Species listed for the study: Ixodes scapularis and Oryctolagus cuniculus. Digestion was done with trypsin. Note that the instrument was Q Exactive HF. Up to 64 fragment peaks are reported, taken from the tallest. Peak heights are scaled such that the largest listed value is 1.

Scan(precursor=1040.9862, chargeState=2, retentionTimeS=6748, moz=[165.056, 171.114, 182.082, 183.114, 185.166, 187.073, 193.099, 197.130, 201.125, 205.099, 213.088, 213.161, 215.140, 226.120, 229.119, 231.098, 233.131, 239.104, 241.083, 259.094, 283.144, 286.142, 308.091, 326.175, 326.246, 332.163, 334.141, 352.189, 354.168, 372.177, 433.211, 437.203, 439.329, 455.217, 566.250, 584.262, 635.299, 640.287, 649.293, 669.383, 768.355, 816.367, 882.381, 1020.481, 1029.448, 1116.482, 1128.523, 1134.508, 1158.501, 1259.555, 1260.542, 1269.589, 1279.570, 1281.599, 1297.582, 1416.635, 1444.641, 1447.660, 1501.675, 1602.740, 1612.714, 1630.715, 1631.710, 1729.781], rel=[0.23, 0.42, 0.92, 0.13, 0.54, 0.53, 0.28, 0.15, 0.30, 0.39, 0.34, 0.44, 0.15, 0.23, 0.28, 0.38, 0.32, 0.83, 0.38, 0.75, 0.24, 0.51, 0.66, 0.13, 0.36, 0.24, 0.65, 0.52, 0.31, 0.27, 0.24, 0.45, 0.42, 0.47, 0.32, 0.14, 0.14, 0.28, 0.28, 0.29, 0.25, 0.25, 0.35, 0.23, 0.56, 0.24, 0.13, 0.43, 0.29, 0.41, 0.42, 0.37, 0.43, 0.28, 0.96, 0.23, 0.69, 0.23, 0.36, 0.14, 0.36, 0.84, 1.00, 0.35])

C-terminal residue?
Tyrosine (Y)

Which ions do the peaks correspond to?
171.114  int LG
182.082  y1
185.166  int VL-CO
187.073  int GE
197.130  int LT-H2O
201.125  int EV-CO
205.099  int FG
213.161  int VL
215.140  int LT
229.119  int EV
231.098  a2
239.104  y2
241.083  b2-H2O
259.094  b2
286.142  int GEV
334.141  int FGE
352.189  y3
354.168  b3-H2O
372.177  b3
433.211  int FGEV
455.217  b4-H2O
584.262  b5-H2O
640.287  b10-H2O 2+
649.293  b10 2+
1020.481  b8
1134.508  b9
1269.589  a10
1279.570  b10-H2O
1297.582  b10
1444.641  b11
1501.675  b12
1612.714  b13-H2O
1630.715  b13
1631.710  b13 13C
1729.781  b14

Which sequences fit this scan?
EELTEFDRNYFGEVLGY [99%]

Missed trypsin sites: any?
No cut occurred after R8, so the count is 1.

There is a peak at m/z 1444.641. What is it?
m/z 1444.641 represents b11, namely the first 11 residues (EELTEFDRNYF), charge 1+.